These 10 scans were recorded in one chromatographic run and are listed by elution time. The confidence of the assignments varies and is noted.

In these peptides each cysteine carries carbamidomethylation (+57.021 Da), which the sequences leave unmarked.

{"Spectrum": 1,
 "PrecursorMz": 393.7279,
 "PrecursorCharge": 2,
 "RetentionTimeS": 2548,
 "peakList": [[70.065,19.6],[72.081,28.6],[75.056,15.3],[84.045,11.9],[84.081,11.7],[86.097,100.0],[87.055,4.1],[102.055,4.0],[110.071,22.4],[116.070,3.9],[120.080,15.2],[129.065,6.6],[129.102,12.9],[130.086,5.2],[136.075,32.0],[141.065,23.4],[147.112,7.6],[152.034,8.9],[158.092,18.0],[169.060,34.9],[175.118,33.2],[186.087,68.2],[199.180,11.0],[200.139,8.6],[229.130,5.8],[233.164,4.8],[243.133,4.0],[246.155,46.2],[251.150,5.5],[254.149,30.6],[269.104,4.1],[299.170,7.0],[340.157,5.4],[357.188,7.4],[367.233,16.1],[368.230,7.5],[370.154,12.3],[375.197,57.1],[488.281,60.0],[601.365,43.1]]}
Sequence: QGIINNK, 0.45; ANLNNLK, 0.30
Different peptides fit this precursor.
Peak assignments (first sequence): 86.097 imm L/I; 186.087 b(2); 488.281 y(4); 375.197 y(3); 601.365 y(5); 169.060 b(2)-NH3; 158.092 a(2); 129.102 y(1)-H2O; 84.045 imm Q-NH3; 84.081 imm K-NH3; 147.112 y(1); 357.188 y(3)-H2O; 299.170 b(3); 130.086 y(1)-NH3; 87.055 imm N

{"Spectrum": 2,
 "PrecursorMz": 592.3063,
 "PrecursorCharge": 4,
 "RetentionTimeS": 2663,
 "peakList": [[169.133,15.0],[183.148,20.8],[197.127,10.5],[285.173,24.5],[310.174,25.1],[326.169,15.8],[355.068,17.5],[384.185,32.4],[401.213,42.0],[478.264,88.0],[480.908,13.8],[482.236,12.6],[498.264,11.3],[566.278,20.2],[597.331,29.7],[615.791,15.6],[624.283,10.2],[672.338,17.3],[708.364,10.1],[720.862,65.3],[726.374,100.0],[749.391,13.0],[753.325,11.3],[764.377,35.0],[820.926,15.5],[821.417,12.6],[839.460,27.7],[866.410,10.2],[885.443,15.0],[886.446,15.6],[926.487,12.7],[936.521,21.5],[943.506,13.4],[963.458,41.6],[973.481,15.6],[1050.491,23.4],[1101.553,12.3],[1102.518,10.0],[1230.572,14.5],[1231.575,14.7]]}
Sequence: KGSQPVEISPIEQSHRDPAYK, 0.99
Modifications: none
Protein match: DNAI2 (MEDL_60548, A0A8S3V3F2)
Taxon: Mytilus edulis
Residues the ladder does not order: K1-Q4, R16-D17, P18-A19, Y20-K21
Peak assignments: 726.374 b(7); 478.264 y(4); 720.862 y(12)^2; 401.213 b(4); 764.377 y(13)^2; 384.185 b(4)-NH3; 597.331 b(6); 839.460 b(8); 310.174 y(2); 672.338 y(11)^2; 326.169 internal PVE; 886.446 y(7); 615.791 y(10)^2; 973.481 y(8); 820.926 y(14)^2; 169.133 internal PV-CO; 885.443 y(15)^2; 1231.575 y(10) 13C; 1230.572 y(10); 480.908 y(12)^3; 749.391 y(6); 926.487 b(9); 1101.553 y(9); 498.264 b(5); 197.127 internal PV; 708.364 b(7)-H2O

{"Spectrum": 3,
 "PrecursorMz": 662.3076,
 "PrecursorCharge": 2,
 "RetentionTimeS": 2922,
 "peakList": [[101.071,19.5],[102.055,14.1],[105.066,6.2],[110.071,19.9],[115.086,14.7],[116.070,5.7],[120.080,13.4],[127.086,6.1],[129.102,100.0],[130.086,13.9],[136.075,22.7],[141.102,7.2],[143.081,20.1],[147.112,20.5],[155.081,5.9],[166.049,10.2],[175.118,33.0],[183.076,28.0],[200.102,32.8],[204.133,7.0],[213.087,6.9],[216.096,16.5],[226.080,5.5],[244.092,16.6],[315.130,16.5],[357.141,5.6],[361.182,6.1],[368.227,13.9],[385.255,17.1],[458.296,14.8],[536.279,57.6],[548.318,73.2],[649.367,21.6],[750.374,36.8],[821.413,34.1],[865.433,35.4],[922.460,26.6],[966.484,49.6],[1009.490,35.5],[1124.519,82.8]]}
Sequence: AQDSTASDYPLR, 0.90
Modifications: none
Protein match: Protein PRRC1-A,Protein PRRC1,Protein PRRC1-B (MEDL_23153, A0A8S3RLD5)
Taxon: Mytilus edulis
Residues the ladder does not order: A1-Q2, S7-D8, P10-L11
Peak assignments: 1124.519 y(10); 548.318 y(4); 750.374 y(6); 1009.490 y(9); 821.413 y(7); 175.118 y(1); 200.102 b(2); 183.076 b(2)-NH3; 922.460 y(8); 136.075 imm Y; 101.071 imm Q; 385.255 y(3); 244.092 internal QD; 315.130 b(3); 216.096 internal QD-CO; 368.227 y(3)-NH3

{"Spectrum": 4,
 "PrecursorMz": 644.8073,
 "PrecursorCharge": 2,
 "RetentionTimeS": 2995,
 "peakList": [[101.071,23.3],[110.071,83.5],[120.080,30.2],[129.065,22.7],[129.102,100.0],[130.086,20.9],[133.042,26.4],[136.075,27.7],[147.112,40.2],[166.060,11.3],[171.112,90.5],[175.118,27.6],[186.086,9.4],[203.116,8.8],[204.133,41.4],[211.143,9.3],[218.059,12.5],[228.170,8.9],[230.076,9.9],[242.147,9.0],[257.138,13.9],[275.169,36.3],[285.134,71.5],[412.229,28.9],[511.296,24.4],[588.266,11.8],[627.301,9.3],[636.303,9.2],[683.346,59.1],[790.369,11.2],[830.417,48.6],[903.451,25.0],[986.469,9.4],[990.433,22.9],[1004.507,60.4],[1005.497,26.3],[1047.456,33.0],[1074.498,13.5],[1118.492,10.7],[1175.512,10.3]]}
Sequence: LGAGCFGDVHAGK, 0.99
Modifications: only the fixed ones
Protein match: Tyrosine-protein kinase (MEDL_53516, A0A8S3U615)
Taxon: Mytilus edulis
Residues the ladder does not order: G7-D8
Peak assignments: 129.102 y(1)-H2O; 171.112 b(2); 110.071 imm H; 683.346 y(7); 830.417 y(8); 204.133 y(2); 147.112 y(1); 275.169 y(3); 1047.456 y(10); 120.080 imm F; 412.229 y(4); 133.042 imm C(cam); 511.296 y(5); 101.071 internal GA-CO; 990.433 y(9); 129.065 internal GA; 130.086 y(1)-NH3; 218.059 internal GC; 588.266 y(12)^2; 1118.492 y(11); 1175.512 y(12); 186.086 internal GAG; 636.303 precursor-NH3^2; 242.147 b(3)

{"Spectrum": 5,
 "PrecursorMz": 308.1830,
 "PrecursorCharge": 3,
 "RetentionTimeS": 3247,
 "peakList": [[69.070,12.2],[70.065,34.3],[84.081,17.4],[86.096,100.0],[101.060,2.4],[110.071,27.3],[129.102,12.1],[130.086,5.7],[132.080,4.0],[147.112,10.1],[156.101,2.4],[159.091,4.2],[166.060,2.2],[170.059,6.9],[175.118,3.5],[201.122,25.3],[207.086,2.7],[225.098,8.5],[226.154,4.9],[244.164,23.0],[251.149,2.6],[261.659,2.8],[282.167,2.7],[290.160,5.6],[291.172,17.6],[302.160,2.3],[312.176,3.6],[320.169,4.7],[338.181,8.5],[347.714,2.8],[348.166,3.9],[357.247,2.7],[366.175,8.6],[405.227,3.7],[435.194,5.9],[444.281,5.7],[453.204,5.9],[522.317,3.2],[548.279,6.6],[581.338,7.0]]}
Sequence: IDIHSLPK, 0.99
Modifications: none
Protein match: TFAM (MEDL_12468, A0A8S3QLQ9)
Taxon: Mytilus edulis
Residues the ladder does not order: none
Peak assignments: 86.096 imm L/I; 70.065 imm P; 110.071 imm H; 201.122 a(2); 244.164 y(2); 291.172 y(5)^2; 84.081 imm K-NH3; 129.102 y(1)-H2O; 147.112 y(1); 366.175 internal DIH; 338.181 internal IHS; 225.098 internal HS; 581.338 y(5); 548.279 b(5)-H2O; 453.204 internal DIHS; 130.086 y(1)-NH3; 444.281 y(4); 226.154 y(2)-H2O; 320.169 internal IHS-H2O; 405.227 y(7)^2; 347.714 y(6)^2; 207.086 internal HS-H2O; 357.247 y(3); 282.167 y(5)-H2O^2; 251.149 internal IH

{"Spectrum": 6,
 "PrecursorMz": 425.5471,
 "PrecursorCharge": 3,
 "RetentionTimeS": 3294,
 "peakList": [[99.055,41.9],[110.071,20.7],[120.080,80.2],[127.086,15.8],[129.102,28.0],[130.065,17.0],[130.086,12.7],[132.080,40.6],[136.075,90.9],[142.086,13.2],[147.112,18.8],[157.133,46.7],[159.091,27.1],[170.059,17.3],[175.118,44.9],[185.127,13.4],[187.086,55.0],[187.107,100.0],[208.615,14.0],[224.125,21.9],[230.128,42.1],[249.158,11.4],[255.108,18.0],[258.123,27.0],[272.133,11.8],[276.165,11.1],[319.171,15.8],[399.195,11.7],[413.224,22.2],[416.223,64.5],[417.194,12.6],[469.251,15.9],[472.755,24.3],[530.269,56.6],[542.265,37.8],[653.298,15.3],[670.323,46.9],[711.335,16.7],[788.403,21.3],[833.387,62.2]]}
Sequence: AWALYQEHTR, 0.99
Modifications: none
Residues the ladder does not order: A1-W2, A3-L4
Peak assignments: 136.075 imm Y; 833.387 y(6); 670.323 y(5); 175.118 y(1); 230.128 a(2); 542.265 y(4); 159.091 imm W; 258.123 b(2); 413.224 y(3); 110.071 imm H; 653.298 y(5)-NH3; 417.194 y(6)^2; 276.165 y(2)

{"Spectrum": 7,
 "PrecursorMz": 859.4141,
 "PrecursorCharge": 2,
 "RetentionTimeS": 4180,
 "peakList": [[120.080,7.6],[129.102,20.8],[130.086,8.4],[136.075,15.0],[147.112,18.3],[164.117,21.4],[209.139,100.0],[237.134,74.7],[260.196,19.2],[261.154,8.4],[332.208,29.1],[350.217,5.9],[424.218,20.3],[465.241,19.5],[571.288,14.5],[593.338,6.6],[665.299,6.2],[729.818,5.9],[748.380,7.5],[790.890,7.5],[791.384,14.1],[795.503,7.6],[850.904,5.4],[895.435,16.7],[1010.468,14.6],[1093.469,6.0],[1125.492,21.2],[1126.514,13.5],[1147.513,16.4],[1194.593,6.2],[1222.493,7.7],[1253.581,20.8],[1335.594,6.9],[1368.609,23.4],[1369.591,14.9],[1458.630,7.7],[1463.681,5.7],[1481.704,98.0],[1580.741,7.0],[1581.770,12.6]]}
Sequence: HVLDKDDFTEEELK, 0.99
Modifications: none
Protein match: Protein disulfide-isomerase (MEDL_18638, A0A8S3RB33)
Taxon: Mytilus edulis
Residues the ladder does not order: F8-E11
Peak assignments: 209.139 a(2); 1481.704 y(12); 237.134 b(2); 332.208 b(3)-H2O; 1368.609 y(11); 1125.492 y(9); 129.102 y(1)-H2O; 1253.581 y(10); 465.241 b(4); 260.196 y(2); 147.112 y(1); 895.435 y(7); 1010.468 y(8); 130.086 y(1)-NH3; 1458.630 b(12); 120.080 imm F; 790.890 y(13)^2; 593.338 b(5); 665.299 b(11)^2; 350.217 b(3); 729.818 b(12)^2; 1463.681 y(12)-H2O; 850.904 precursor-NH3^2

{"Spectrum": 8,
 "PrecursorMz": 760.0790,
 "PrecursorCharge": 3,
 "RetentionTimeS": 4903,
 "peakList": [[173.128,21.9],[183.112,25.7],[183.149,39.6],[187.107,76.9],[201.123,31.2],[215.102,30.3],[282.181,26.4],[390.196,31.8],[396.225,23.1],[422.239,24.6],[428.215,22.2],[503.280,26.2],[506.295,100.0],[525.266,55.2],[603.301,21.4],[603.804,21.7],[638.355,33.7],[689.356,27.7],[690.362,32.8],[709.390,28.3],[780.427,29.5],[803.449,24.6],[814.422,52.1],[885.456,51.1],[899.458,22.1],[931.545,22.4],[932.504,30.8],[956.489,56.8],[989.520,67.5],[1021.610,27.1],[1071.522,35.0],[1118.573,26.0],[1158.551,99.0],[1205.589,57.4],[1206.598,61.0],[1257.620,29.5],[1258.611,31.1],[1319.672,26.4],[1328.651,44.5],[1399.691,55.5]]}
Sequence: IKPLANEIAAVSDAAGNHPYVK, 0.90
Modifications: none
Protein match: MICOS complex subunit MIC60 (MEDL_49631, A0A8S3TUH2)
Taxon: Mytilus edulis
Residues the ladder does not order: I1-I8, G16-H18, P19-K22
Peak assignments: 506.295 y(4); 1158.551 y(11); 956.489 y(9); 1399.691 y(14); 525.266 internal PLANE; 814.422 y(7); 885.456 y(8); 1328.651 y(13); 1071.522 y(10); 1257.620 y(12); 1021.610 b(10); 282.181 internal PLA; 396.225 internal PLAN; 428.215 internal LANE

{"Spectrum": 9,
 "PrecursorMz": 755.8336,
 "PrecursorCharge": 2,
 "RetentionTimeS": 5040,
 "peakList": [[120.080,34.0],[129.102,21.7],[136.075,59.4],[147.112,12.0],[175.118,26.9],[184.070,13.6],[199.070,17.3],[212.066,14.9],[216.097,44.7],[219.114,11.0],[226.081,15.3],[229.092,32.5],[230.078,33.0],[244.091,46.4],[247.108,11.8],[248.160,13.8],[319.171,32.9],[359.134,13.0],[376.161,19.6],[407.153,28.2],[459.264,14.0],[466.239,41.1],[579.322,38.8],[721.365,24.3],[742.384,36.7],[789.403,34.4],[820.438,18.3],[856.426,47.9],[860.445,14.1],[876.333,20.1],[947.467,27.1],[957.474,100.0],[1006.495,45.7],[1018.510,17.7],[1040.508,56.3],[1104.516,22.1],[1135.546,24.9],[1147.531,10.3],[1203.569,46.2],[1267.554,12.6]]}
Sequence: NEYM[+15.9949]TNYLFGSR, 0.99
Modifications: oxidation on M4
Protein match: RP-S2 (MEDL_49016, A0A8S3TYX1)
Taxon: Mytilus edulis
Residues the ladder does not order: N1-E2, G10-S11
Peak assignments: 957.474 y(8); 136.075 imm Y; 1040.508 y(9)-CH4SO; 856.426 y(7); 244.091 b(2); 1203.569 y(10)-CH4SO; 216.097 a(2); 466.239 y(4); 579.322 y(5); 742.384 y(6); 120.080 imm F; 319.171 y(3); 407.153 b(3); 175.118 y(1); 1104.516 y(9); 226.081 b(2)-H2O

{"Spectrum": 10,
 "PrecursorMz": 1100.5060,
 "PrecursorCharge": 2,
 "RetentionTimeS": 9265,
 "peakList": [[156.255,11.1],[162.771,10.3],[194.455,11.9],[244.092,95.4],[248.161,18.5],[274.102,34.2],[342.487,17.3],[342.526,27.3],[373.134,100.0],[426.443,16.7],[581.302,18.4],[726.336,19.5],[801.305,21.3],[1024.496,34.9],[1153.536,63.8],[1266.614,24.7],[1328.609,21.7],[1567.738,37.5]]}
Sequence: NEEIFDWIEANLDDFTTK, 0.90
Modifications: none
Protein match: EIF4G (MEDL_40144, A0A8S3T185)
Taxon: Mytilus edulis
Residues the ladder does not order: N1-E2, I4-F5, D6-W7, A10-L12, D13-T16, T17-K18
Peak assignments: 373.134 b(3); 244.092 b(2); 1153.536 y(10); 1567.738 y(13); 1024.496 y(9); 1266.614 y(11); 726.336 y(6); 248.161 y(2)

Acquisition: The sample analysed here came from Mytilus edulis. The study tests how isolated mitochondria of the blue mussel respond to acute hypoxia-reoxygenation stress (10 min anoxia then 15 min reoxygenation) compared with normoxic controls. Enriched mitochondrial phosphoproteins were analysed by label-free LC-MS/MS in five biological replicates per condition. Recorded for this sample: material: digestive gland mitochondria; extract: phosphoprotein enrichment; treatment: hypoxia-reoxygenation (10 min anoxia, 15 min reoxygenation). Proteins were digested with trypsin. Mass spectrometer used: Q Exactive.